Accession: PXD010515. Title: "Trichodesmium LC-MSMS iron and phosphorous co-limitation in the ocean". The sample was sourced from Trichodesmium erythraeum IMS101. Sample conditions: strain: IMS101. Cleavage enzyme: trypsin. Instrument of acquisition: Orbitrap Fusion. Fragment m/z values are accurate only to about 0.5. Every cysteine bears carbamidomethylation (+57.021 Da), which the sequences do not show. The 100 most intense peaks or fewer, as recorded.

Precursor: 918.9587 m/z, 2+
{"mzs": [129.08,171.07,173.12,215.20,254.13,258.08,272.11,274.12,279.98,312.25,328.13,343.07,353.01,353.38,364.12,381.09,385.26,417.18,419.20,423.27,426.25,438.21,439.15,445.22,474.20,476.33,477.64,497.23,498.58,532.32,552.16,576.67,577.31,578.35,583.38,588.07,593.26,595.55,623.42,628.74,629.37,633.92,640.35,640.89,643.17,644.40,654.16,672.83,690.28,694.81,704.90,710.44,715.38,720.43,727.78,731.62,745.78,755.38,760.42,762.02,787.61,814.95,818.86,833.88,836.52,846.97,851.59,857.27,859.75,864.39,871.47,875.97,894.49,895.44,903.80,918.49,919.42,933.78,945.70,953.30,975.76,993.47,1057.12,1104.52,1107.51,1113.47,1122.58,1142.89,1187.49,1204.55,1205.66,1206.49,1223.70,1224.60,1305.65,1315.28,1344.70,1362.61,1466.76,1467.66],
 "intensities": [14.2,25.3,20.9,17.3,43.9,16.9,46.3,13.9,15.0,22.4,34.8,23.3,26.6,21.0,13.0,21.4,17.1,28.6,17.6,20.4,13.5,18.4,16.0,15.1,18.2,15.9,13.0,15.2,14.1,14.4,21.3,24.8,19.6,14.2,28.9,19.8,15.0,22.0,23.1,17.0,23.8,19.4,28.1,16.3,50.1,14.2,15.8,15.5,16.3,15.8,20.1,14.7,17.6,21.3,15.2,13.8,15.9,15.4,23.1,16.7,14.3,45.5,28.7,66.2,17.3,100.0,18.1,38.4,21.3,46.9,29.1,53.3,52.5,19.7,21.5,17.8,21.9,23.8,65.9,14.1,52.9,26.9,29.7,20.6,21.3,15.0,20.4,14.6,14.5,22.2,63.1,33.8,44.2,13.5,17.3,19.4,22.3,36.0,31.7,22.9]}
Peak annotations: 476.33 is y4, 577.31 is y5 +T, 894.49 is y8 +SET, 993.47 is y9 +V, 1122.58 is y10 +E, 1223.70 is y11 +T, 1466.76 is y13 +QD, 833.88 is y15++ +TV, 171.07 is b2 +AV, 272.11 is b3 +T, 715.38 is b7, 129.08 is y1-H2O, 254.13 is b3-H2O, 353.38 is b4-H2O, 1344.70 is b13-NH3, 895.44 is y8 iso1, 1224.60 is y11 iso1, 1467.66 is y13 iso1
Ranking:
1) AVTVQDTEVSETTTVEK, probability 0.99
Chemical formula: C76H129N19O33
Calculated monoisotopic mass: 1835.9000 Da
Order not shown by the fragments: A1-V2, Q5-D6, S10-T12, T14-K17